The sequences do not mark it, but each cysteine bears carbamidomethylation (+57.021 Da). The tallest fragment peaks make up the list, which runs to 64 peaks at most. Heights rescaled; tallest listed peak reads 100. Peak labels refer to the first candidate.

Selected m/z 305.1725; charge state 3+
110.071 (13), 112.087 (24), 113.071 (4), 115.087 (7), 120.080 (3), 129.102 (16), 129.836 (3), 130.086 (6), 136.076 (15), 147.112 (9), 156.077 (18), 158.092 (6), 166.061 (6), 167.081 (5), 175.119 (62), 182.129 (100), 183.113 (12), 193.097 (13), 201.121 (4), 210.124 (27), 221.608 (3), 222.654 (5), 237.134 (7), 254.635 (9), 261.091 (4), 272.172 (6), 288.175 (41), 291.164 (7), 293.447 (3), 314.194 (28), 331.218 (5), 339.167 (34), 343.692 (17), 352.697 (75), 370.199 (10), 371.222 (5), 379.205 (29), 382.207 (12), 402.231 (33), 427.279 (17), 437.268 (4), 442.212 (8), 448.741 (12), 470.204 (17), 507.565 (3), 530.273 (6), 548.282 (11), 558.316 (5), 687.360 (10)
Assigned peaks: none
Suggested sequence: unassigned
Measured neutral mass: 912.496 Da

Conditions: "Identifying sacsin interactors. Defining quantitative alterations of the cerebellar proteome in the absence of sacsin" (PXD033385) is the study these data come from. Organisms in this study: Homo sapiens and Mus musculus. Conditions of this sample: strain: C57BL/6; material: cerebellum; genotype: wild type; extract: whole tissue lysate (8 M urea); method: Orbitrap Exploris 480. Peptides were generated by digestion with trypsin. Fragmented using HCD.